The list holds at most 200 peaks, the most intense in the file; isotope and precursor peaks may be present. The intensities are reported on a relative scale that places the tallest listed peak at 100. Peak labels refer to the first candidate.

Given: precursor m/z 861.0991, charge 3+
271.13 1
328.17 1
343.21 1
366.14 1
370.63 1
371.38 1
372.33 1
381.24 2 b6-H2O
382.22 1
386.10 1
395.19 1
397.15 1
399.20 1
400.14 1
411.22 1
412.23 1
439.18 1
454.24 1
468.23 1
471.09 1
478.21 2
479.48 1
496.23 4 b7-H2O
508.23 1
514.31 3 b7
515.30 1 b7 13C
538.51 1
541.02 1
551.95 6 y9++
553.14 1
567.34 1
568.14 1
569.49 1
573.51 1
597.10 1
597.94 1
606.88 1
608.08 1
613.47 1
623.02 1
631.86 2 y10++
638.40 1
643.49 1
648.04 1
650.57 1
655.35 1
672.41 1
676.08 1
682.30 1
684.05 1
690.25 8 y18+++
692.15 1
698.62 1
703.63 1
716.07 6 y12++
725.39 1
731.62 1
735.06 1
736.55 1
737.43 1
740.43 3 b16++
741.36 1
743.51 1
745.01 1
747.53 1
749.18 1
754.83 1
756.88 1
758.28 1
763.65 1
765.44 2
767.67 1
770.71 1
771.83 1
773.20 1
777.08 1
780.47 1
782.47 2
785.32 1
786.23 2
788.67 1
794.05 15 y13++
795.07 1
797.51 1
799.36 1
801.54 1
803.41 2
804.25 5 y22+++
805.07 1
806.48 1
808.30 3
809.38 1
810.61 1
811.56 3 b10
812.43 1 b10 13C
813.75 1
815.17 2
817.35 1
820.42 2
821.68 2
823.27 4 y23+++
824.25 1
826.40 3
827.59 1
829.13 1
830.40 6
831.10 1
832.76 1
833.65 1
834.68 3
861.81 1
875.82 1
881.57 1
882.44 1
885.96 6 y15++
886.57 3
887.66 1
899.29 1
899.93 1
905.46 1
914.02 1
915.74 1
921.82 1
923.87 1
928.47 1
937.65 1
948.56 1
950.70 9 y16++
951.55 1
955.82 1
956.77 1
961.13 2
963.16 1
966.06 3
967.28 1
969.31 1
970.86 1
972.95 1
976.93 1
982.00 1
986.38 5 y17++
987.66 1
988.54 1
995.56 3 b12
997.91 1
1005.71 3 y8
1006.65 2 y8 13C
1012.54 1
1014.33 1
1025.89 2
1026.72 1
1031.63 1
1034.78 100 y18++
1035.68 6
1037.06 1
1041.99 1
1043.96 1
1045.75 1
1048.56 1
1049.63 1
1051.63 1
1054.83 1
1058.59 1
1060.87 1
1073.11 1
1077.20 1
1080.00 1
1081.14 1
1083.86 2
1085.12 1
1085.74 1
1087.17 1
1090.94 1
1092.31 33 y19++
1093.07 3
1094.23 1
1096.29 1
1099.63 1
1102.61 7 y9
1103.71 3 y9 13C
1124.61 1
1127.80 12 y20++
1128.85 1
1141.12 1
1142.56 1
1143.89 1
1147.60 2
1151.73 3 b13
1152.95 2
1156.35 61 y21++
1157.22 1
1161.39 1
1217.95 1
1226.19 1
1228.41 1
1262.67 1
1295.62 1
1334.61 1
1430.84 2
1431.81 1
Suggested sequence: GGGVGADPAEALRPAC(cam)PPD(cam)YTLALR (60%)

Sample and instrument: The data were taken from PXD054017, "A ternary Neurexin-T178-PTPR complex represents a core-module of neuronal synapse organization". Species listed for the study: Mus musculus and Rattus norvegicus. Sample details: material: brain membrane fraction; treatment: affinity purification with anti-GBRA1; method: Orbitrap Elite, CID top10. Proteins were proteolysed with trypsin. Fragment masses are of low resolution, good to about 0.5 m/z.